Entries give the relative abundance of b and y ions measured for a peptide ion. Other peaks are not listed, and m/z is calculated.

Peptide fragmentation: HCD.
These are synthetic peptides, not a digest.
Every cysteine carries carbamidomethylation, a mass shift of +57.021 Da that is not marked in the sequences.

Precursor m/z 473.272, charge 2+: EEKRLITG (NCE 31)
[
177.087[1000] [y2]
259.092[90] [b2]
344.229[210] [y6 2+]
385.232[50] [b6 2+]
408.751[190] [y7 2+]
435.756[60] [b7 2+]
543.289[80] [b4]
559.356[200] [y5]
656.373[200] [b5]
687.451[470] [y6]
769.457[350] [b6]
816.494[110] [y7]
]

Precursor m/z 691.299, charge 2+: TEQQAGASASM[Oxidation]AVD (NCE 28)
[
134.045[69] [y1]
231.098[345] [b2]
233.113[776] [y2]
304.150[190] [y3]
359.156[466] [b3]
451.186[241] [y4]
487.215[535] [b4]
538.218[276] [y5]
558.252[879] [b5]
615.273[155] [b6]
686.310[1000] [b7]
696.287[328] [y7]
773.342[276] [b8]
824.345[138] [y9]
844.380[379] [b9]
895.383[172] [y10]
931.412[138] [b10]
1078.447[224] [b11]
1149.484[879] [b12]
]

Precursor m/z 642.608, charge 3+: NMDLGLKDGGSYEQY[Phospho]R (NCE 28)
[
175.119[90] [y1]
246.091[230] [b2]
338.129[20] [y4 2+]
361.118[150] [b3]
418.149[70] [y2]
419.660[60] [y5 2+]
531.223[20] [b5]
546.207[150] [y3]
641.759[210] [y10 2+]
675.250[120] [y4]
698.301[90] [y11 2+]
726.811[470] [y12 2+]
783.353[390] [y13 2+]
838.313[100] [y5]
840.867[1000] [y14 2+]
906.387[50] [y15 2+]
925.345[30] [y6]
982.367[60] [y7]
1039.388[150] [y8]
1088.504[50] [b11]
1154.415[270] [y9]
]

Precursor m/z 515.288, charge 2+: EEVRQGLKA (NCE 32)
[
218.150[340] [y2]
259.092[100] [b2]
386.245[90] [y7 2+]
388.255[20] [y4]
450.767[60] [y8 2+]
470.764[140] [b8 2+]
514.262[80] [b4]
642.321[40] [b5]
672.415[100] [y6]
699.342[240] [b6]
771.484[110] [y7]
812.426[1000] [b7]
900.526[30] [y8]
]

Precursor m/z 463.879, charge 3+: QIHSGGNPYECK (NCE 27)
[
147.113[40] [y1]
307.143[190] [y2]
347.667[40] [b7 2+]
348.655[1000] [y5 2+]
379.209[50] [b3]
396.193[30] [b8 2+]
436.186[180] [y3]
466.241[10] [b4]
523.262[10] [b5]
574.743[20] [y10 2+]
580.284[110] [b6]
599.249[370] [y4]
631.285[30] [y11 2+]
694.327[270] [b7]
696.302[430] [y5]
1011.420[10] [y9]
]